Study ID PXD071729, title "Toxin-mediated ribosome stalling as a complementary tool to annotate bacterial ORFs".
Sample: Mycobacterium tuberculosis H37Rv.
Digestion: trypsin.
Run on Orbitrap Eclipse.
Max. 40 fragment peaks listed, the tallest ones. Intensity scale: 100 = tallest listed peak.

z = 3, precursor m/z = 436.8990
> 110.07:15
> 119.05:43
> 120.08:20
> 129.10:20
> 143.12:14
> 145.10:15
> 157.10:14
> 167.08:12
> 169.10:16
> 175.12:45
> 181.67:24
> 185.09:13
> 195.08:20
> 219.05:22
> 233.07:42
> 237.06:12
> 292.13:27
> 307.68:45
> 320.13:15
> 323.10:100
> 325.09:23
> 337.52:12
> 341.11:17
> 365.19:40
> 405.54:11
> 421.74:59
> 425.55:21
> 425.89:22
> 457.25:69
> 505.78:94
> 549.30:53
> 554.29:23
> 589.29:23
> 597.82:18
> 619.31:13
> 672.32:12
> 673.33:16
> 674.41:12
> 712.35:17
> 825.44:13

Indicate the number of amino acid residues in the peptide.
Peptide length = 11 residues.

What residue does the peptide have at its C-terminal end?
Arginine, symbol R.

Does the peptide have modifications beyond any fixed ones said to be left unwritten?
None.

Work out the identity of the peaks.
* 175.12 = y1
* 307.68 = y4++
* 365.19 = y5++
* 421.74 = y6++
* 457.25 = y7++
* 505.78 = y8++
* 337.52 = y8+++
* 549.30 = y9++
* 597.82 = y10++
* 712.35 = y5-NH3
* 825.44 = y6-NH3
* 195.08 = b2-NH3
* 157.10 = internal PS-CO
* 167.08 = internal PS-H2O
* 169.10 = internal PA
* 185.09 = internal PS

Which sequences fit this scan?
#1 NPSPALDRPWR (0.99)